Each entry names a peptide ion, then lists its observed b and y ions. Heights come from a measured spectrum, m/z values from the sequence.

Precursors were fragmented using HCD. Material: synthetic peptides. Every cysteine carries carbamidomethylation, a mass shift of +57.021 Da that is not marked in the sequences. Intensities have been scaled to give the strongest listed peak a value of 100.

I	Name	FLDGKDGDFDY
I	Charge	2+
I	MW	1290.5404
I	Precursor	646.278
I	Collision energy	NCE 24
m/z:182.0812 y:20 label:y1+
m/z:261.1598 y:36 label:b2+
m/z:297.1081 y:15 label:y2+
m/z:376.1867 y:9 label:b3+
m/z:444.1765 y:2 label:y3+
m/z:555.7405 y:17 label:b10++
m/z:561.3031 y:2 label:b5+
m/z:572.7433 y:3 label:y10++
m/z:676.3301 y:1 label:b6+
m/z:731.2519 y:1 label:y6+
m/z:848.3785 y:6 label:b8+
m/z:859.3469 y:2 label:y7+
m/z:916.3683 y:14 label:y8+
m/z:995.4469 y:14 label:b9+
m/z:1031.3953 y:100 label:y9+
m/z:1110.4739 y:27 label:b10+
m/z:1144.4794 y:9 label:y10+

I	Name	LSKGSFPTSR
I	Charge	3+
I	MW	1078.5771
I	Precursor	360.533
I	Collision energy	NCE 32
m/z:175.1190 y:31 label:y1+
m/z:201.1234 y:8 label:b2+
m/z:230.6293 y:44 label:y4++
m/z:262.1510 y:25 label:y2+
m/z:363.1987 y:90 label:y3+
m/z:440.2378 y:3 label:y8++
m/z:460.2514 y:100 label:y4+
m/z:473.2718 y:7 label:b5+
m/z:607.3198 y:5 label:y5+
m/z:620.3402 y:6 label:b6+
m/z:694.3519 y:5 label:y6+
m/z:751.3734 y:30 label:y7+

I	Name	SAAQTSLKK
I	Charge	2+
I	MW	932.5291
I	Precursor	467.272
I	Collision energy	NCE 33
m/z:147.1128 y:36 label:y1+
m/z:159.0764 y:94 label:b2+
m/z:230.1135 y:22 label:b3+
m/z:275.2078 y:23 label:y2+
m/z:352.7187 y:5 label:y6++
m/z:358.1721 y:2 label:b4+
m/z:388.2372 y:33 label:y7++
m/z:388.2918 y:8 label:y3+
m/z:423.7558 y:16 label:y8++
m/z:475.3239 y:24 label:y4+
m/z:576.3715 y:77 label:y5+
m/z:704.4301 y:41 label:y6+
m/z:775.4672 y:100 label:y7+
m/z:846.5043 y:7 label:y8+

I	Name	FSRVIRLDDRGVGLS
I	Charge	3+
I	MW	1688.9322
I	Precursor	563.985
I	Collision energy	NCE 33
m/z:106.0499 y:50 label:y1+
m/z:380.2348 y:25 label:b6++
m/z:494.2903 y:100 label:b8++
m/z:551.8038 y:50 label:b9++
m/z:588.3464 y:25 label:y6+
m/z:650.3726 y:50 label:y12++
m/z:703.3734 y:50 label:y7+

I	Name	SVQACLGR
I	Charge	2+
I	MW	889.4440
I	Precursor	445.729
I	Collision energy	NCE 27
m/z:175.1190 y:3 label:y1+
m/z:187.1077 y:27 label:b2+
m/z:232.1404 y:20 label:y2+
m/z:253.1312 y:5 label:y4++
m/z:315.1663 y:9 label:b3+
m/z:345.2245 y:13 label:y3+
m/z:352.6790 y:11 label:y6++
m/z:386.2034 y:2 label:b4+
m/z:402.2133 y:2 label:y7++
m/z:505.2551 y:23 label:y4+
m/z:576.2922 y:63 label:y5+
m/z:704.3508 y:100 label:y6+

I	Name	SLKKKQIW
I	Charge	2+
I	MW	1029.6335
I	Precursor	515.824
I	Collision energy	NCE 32
m/z:201.1234 y:19 label:b2+
m/z:205.0972 y:61 label:y1+
m/z:318.1812 y:19 label:y2+
m/z:357.2371 y:15 label:b6++
m/z:413.7791 y:100 label:b7++
m/z:415.7660 y:42 label:y6++
m/z:457.3133 y:8 label:b4+
m/z:574.3348 y:19 label:y4+
m/z:702.4297 y:45 label:y5+
m/z:713.4669 y:22 label:b6+
m/z:826.5509 y:32 label:b7+
m/z:830.5247 y:57 label:y6+

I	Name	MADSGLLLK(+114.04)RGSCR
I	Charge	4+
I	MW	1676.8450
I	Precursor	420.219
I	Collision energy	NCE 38
m/z:175.1190 y:22 label:y1+
m/z:203.0849 y:7 label:b2+
m/z:318.1118 y:8 label:b3+
m/z:318.1557 y:6 label:y5++
m/z:335.1496 y:4 label:y2+
m/z:405.1439 y:4 label:b4+
m/z:422.1816 y:4 label:y3+
m/z:439.2247 y:32 label:y6++
m/z:462.1653 y:11 label:b5+
m/z:479.2031 y:29 label:y4+
m/z:495.7667 y:88 label:y7++
m/z:552.3088 y:100 label:y8++
m/z:575.2494 y:5 label:b6+
m/z:608.8508 y:22 label:y9++
m/z:628.8427 y:4 label:b11++
m/z:637.3615 y:36 label:y10++
m/z:672.3586 y:4 label:b12++
m/z:680.8775 y:41 label:y11++
m/z:738.3910 y:13 label:y12++

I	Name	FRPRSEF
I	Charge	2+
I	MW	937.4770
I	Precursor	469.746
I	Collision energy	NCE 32
m/z:166.0863 y:12 label:y1+
m/z:279.1690 y:5 label:b4++
m/z:304.1768 y:8 label:b2+
m/z:318.1610 y:2 label:y5++
m/z:322.6850 y:2 label:b5++
m/z:387.2063 y:8 label:b6++
m/z:396.2116 y:100 label:y6++
m/z:635.3148 y:38 label:y5+

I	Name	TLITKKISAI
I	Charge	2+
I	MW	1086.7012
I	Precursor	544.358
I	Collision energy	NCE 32
m/z:132.1019 y:11 label:y1+
m/z:203.1390 y:10 label:y2+
m/z:215.1390 y:100 label:b2+
m/z:290.1711 y:3 label:y3+
m/z:328.2231 y:9 label:b3+
m/z:343.2340 y:4 label:b6++
m/z:380.7500 y:11 label:y7++
m/z:403.2551 y:1 label:y4+
m/z:429.2708 y:4 label:b4+
m/z:437.2920 y:53 label:y8++
m/z:478.8106 y:3 label:b9++
m/z:493.8340 y:16 label:y9++
m/z:531.3501 y:19 label:y5+
m/z:659.4450 y:20 label:y6+
m/z:685.4607 y:4 label:b6+
m/z:760.4927 y:55 label:y7+
m/z:798.5447 y:6 label:b7+
m/z:873.5768 y:39 label:y8+
m/z:885.5768 y:3 label:b8+
m/z:956.6139 y:2 label:b9+

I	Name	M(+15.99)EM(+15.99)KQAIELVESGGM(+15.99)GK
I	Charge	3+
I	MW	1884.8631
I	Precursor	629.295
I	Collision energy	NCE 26
m/z:147.1128 y:2 label:y1+
m/z:204.1343 y:5 label:y2+
m/z:376.1593 y:11 label:b6++
m/z:390.6815 y:4 label:y8++
m/z:408.1911 y:6 label:y4+
m/z:424.1207 y:1 label:b3+
m/z:432.7013 y:16 label:b7++
m/z:447.2235 y:5 label:y9++
m/z:465.2126 y:32 label:y5+
m/z:497.2226 y:96 label:b8++
m/z:511.7448 y:1 label:y10++
m/z:552.2446 y:56 label:y6+
m/z:553.7646 y:81 label:b9++
m/z:603.2989 y:20 label:b10++
m/z:603.8054 y:8 label:y12++
m/z:667.8202 y:9 label:b11++
m/z:680.2742 y:2 label:b5+
m/z:681.2872 y:100 label:y7+
m/z:711.3362 y:2 label:b12++
m/z:751.3113 y:26 label:b6+
m/z:780.3557 y:54 label:y8+
m/z:805.3998 y:8 label:y15++
m/z:864.3954 y:18 label:b7+
m/z:893.4397 y:23 label:y9+
m/z:993.4380 y:39 label:b8+
m/z:1022.4823 y:18 label:y10+
m/z:1106.5221 y:13 label:b9+

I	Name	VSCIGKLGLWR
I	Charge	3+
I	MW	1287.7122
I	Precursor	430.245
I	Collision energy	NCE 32
m/z:175.1190 y:15 label:y1+
m/z:187.1077 y:12 label:b2+
m/z:347.1384 y:2 label:b3+
m/z:361.1983 y:12 label:y2+
m/z:386.7451 y:6 label:y6++
m/z:415.2558 y:17 label:y7++
m/z:471.7978 y:20 label:y8++
m/z:474.2823 y:7 label:y3+
m/z:531.3038 y:64 label:y4+
m/z:551.8131 y:26 label:y9++
m/z:595.3292 y:54 label:y10++
m/z:644.3879 y:64 label:y5+
m/z:772.4828 y:16 label:y6+
m/z:829.5043 y:100 label:y7+
m/z:942.5883 y:29 label:y8+

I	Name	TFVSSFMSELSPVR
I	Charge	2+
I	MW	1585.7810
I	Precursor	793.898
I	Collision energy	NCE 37
m/z:175.1190 y:44 label:y1+
m/z:249.1234 y:100 label:b2+
m/z:274.1874 y:33 label:y2+
m/z:348.1918 y:7 label:b3+
m/z:371.2401 y:15 label:y3+
m/z:458.2722 y:27 label:y4+
m/z:571.3562 y:29 label:y5+
m/z:700.3988 y:15 label:y6+
m/z:787.4308 y:49 label:y7+
m/z:918.4713 y:53 label:y8+
m/z:1065.5398 y:25 label:y9+
m/z:1152.5718 y:44 label:y10+
m/z:1239.6038 y:95 label:y11+
m/z:1338.6722 y:44 label:y12+

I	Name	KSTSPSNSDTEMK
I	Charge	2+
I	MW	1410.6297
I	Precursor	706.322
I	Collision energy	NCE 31
m/z:147.1128 y:29 label:y1+
m/z:216.1343 y:19 label:b2+
m/z:278.1533 y:59 label:y2+
m/z:317.1819 y:5 label:b3+
m/z:404.2140 y:17 label:b4+
m/z:407.1959 y:5 label:y3+
m/z:503.2278 y:4 label:b10++
m/z:504.7188 y:15 label:y9++
m/z:508.2436 y:30 label:y4+
m/z:548.2348 y:5 label:y10++
m/z:567.7491 y:5 label:b11++
m/z:623.2705 y:7 label:y5+
m/z:710.3026 y:9 label:y6+
m/z:824.3455 y:7 label:y7+
m/z:904.4007 y:24 label:b9+
m/z:911.3775 y:15 label:y8+
m/z:1005.4484 y:6 label:b10+
m/z:1008.4302 y:100 label:y9+
m/z:1095.4623 y:37 label:y10+
m/z:1134.4910 y:42 label:b11+
m/z:1196.5100 y:45 label:y11+
m/z:1265.5314 y:25 label:b12+
m/z:1283.5420 y:68 label:y12+

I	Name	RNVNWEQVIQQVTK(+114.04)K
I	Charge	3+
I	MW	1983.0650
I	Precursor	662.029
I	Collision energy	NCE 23
m/z:147.1128 y:16 label:y1+
m/z:335.6746 y:3 label:b5++
m/z:359.2163 y:4 label:y5++
m/z:370.2197 y:6 label:b3+
m/z:389.2507 y:12 label:y2+
m/z:400.1959 y:20 label:b6++
m/z:423.2456 y:18 label:y6++
m/z:464.2252 y:44 label:b7++
m/z:479.7876 y:35 label:y7++
m/z:484.2627 y:11 label:b4+
m/z:490.2984 y:41 label:y3+
m/z:513.7594 y:100 label:b8++
m/z:529.3218 y:11 label:y8++
m/z:570.3015 y:37 label:b9++
m/z:589.3668 y:37 label:y4+
m/z:593.3511 y:8 label:y9++
m/z:634.3307 y:24 label:b10++
m/z:670.3420 y:21 label:b5+
m/z:698.3600 y:35 label:b11++
m/z:717.4254 y:59 label:y5+
m/z:747.8942 y:19 label:b12++
m/z:750.9121 y:2 label:y11++
m/z:798.4181 y:6 label:b13++
m/z:799.3846 y:26 label:b6+
m/z:807.9335 y:2 label:y12++
m/z:845.4839 y:93 label:y6+
m/z:919.4870 y:14 label:b14++
m/z:927.4431 y:56 label:b7+
m/z:958.5680 y:51 label:y7+
m/z:1026.5116 y:65 label:b8+
m/z:1057.6365 y:12 label:y8+
m/z:1139.5956 y:28 label:b9+
m/z:1185.6949 y:7 label:y9+
m/z:1267.6542 y:5 label:b10+